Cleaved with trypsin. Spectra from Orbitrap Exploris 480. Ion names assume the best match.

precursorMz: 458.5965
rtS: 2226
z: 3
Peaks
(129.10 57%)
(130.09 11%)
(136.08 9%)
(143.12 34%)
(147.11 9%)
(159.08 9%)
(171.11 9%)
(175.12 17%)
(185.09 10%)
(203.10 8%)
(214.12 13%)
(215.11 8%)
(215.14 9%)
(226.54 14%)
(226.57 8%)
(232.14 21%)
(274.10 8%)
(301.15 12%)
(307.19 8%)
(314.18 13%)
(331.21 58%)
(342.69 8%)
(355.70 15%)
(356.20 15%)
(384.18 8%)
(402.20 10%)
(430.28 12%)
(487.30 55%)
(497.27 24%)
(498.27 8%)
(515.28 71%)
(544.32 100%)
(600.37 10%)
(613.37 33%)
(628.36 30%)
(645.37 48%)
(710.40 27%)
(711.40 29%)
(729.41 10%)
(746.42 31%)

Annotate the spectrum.
mz,ion
159.08,internal TG
185.09,internal TT-H2O
203.10,internal TT
214.12,internal GGV
215.11,y2-NH3
215.14,internal TI
232.14,y2
274.10,internal GDT
301.15,b3
314.18,y3-NH3
331.21,y3
356.20,b7-H2O(2+)
384.18,b4-H2O
402.20,b4
430.28,y4
487.30,y5
497.27,b5-H2O
515.28,b5
544.32,y6
600.37,a6
628.36,b6
645.37,y7
711.40,b7-H2O
729.41,b7
746.42,y8

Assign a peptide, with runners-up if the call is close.
KGDTIITTGGVVGR
Assignment confidence: 99%

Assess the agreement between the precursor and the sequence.
Theoretical m/z 458.5964; mass error +0.2 ppm.

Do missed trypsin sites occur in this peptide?
1, located after K1.

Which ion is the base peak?
You are looking at y6 at m/z 544.32, which corresponds to the last 6 residues (GGVVGR), charge 1+.

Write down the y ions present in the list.
y2, y3, y4, y5, y6, y7 and y8.